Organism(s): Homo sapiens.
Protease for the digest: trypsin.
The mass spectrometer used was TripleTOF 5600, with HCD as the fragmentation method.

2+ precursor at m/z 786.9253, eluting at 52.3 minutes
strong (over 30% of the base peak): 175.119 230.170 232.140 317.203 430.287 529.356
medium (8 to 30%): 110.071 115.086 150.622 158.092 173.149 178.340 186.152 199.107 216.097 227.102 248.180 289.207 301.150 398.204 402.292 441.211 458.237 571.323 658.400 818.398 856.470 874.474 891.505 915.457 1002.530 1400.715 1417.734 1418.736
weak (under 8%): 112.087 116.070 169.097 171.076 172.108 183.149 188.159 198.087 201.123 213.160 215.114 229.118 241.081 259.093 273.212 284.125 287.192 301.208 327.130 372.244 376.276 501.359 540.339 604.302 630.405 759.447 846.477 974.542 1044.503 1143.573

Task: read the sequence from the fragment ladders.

For precursor m/z 786.9253 and charge 2+: neutral mass 1571.836 Da.

y ladder, read from the C-terminal end, beginning with water plus a proton (19.018):
y1 175.119: +156.101 = R
y2 232.140: +57.021 = G
y4 458.237: +226.097 = a mass that would fit E + P
y5 571.323: +113.086 = L/I
y(n) 915.457: +344.134 = a gap, left open
y(n) 1044.503: +129.046 = E
y(n) 1143.573: +99.070 = V
Spacing between the final y ion and MH+: 429.27 = a mass that would fit L/I + S, or T + V, after taking off the terminal +229.16

b ladder, read from the N-terminal end, beginning with a proton (1.007):
b1 317.203: +316.196 = S with the terminal +229.16
b2 430.287: +113.084 = L/I
b3 529.356: +99.069 = V
b4 658.400: +129.044 = E
b6 874.474: +216.074 = a mass that would fit D + T, or E + S
b7 1002.530: +128.056 = Q

These singly charged ions give only part of the sequence: (+229.16)-SLVE<216.074>QL<226.097>GR. Mass does not tell L from I, so L stands for either.

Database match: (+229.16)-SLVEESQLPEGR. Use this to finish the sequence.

ES weighs 216.075, for the gap of 216.074.
PE weighs 226.095, for the gap of 226.097.
Peptide mass: 1571.836 Da (calculated).

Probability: 99%
Annotation:
112.087,imm. R-NH3
158.092,y1-NH3
175.119,y1
198.087,internal-SQ-H2O
199.107,internal-PE-CO
201.123,internal-VE-CO
213.160,internal-LV
215.114,y2-NH3
216.097,internal-SQ
227.102,internal-PE
229.118,internal-VE
230.170,intact tag
232.140,y2
241.081,internal-EE-H2O
259.093,internal-EE
284.125,internal-PEG
289.207,a1
317.203,b1
402.292,a2
430.287,b2
441.211,y4-NH3
458.237,y4
501.359,a3
529.356,b3
571.323,y5
630.405,a4
658.400,b4
846.477,a6
856.470,b6-H2O
874.474,b6
915.457,y8
974.542,a7
1002.530,b7
1044.503,y9
1143.573,y10